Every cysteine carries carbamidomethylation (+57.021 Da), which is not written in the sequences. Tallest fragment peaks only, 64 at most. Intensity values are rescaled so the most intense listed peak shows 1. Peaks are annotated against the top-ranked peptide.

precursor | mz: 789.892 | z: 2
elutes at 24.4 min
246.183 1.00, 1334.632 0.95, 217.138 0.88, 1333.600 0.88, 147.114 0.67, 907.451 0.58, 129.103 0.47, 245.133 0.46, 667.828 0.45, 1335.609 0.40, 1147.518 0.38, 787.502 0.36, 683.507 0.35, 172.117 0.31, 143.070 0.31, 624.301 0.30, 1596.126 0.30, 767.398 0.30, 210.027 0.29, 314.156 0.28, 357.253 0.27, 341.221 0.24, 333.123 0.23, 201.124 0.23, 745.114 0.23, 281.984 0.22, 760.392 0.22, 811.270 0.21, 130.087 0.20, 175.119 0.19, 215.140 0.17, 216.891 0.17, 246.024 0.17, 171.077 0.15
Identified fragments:
147.11  y1
246.18  y2
760.39  y7
624.30  y11 2+
1334.63  y12
667.83  y12 2+
245.13  b2
1147.52  b10
1333.60  b12
129.10  y1-H2O
130.09  y1-NH3
314.16  b3-H2O
217.14  a2
201.12  internal-LS
333.12  internal-SMN
Ranked matches:
#1 MLSMNIEGRDADVK (90%)
Modified residues: none; Formula: C64H111N19O23S2; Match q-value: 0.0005; From protein: Nucleoprotein (NP, A0A6G9JWQ2); Protein positions: 484-497; Species: Influenza B; Measured neutral mass: 1577.769 Da; Residues the ladder does not order: M1-L2, M4-E7, G8-D10, A11-D12

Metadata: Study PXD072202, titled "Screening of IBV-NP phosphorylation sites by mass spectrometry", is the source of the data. Organisms in this study: Influenza B virus and Influenza B virus (B/Yamanashi/61/2008). Conditions of this sample: strain: B/Yamanashi/61/2008; extract: in-gel tryptic digest. Protease used: trypsin. Spectra from Q Exactive.